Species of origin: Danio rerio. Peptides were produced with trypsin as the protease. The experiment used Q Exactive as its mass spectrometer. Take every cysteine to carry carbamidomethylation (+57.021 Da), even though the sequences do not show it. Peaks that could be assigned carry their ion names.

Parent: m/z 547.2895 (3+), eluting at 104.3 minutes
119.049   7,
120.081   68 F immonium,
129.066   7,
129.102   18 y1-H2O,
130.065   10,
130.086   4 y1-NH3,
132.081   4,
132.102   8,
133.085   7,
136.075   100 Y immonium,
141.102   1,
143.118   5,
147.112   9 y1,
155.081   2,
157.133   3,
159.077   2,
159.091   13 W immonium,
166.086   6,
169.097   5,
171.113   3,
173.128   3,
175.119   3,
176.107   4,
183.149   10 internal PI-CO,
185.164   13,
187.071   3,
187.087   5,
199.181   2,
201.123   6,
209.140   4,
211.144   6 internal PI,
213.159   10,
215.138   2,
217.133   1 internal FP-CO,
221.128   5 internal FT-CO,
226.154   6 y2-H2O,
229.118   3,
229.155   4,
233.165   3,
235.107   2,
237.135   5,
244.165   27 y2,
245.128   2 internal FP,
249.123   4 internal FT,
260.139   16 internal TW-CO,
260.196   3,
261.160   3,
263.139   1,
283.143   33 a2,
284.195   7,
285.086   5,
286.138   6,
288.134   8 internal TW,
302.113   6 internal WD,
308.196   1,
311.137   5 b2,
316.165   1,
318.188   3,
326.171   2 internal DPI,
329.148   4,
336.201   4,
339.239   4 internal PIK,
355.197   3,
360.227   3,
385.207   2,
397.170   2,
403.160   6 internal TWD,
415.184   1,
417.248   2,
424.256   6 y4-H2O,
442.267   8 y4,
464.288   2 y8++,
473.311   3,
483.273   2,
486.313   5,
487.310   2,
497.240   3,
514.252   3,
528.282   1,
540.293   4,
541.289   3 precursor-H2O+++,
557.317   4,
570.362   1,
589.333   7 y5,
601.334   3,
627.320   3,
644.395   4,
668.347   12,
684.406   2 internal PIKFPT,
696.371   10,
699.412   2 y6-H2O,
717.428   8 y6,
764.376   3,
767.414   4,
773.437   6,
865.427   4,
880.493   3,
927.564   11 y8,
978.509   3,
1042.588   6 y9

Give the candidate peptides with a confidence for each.
YFTWDPIKFPTPK, high, 99%
Apparently also in the isolation window: FLVLPPLPGSSVITHSDHLR [z=4] - y1 175.119, b2 261.160, b3 360.227, b4 473.311, b5 570.362, y5 627.320, y6 764.376, y7 865.427, y8 978.509